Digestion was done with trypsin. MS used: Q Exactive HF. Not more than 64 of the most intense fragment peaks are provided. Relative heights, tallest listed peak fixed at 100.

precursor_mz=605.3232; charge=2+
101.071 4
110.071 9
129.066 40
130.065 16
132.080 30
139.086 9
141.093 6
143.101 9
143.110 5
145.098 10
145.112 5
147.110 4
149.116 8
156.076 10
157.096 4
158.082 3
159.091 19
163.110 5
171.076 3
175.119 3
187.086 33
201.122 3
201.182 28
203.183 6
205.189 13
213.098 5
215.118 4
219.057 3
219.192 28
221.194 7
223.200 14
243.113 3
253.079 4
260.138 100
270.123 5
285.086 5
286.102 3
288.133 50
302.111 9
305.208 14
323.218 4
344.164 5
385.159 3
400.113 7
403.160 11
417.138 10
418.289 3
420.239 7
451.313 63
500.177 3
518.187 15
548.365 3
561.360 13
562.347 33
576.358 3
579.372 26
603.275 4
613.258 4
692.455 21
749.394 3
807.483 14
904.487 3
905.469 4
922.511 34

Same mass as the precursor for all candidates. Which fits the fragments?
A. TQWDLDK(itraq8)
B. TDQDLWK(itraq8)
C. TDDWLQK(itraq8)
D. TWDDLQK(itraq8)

Select D (TWDDLQK(itraq8)). Matching the b and y ions to the spectrum gives 1 for A, 1 for B, 4 for C and 8 for D.

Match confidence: 0.98
Identified fragments:
ion	m/z
imm(Q)	101.071
imm(W)	159.091
a(2)	260.138
b(2)-H2O	270.123
b(2)	288.133
internal-WD	302.111
cleaved tag	305.208
b(3)	403.160
internal-WDD	417.138
y(1)	451.313
b(4)-H2O	500.177
b(4)	518.187
y(2)-H2O	561.360
y(2)-NH3	562.347
y(2)	579.372
b(5)-H2O	613.258
y(3)	692.455
y(4)	807.483
y(5)	922.511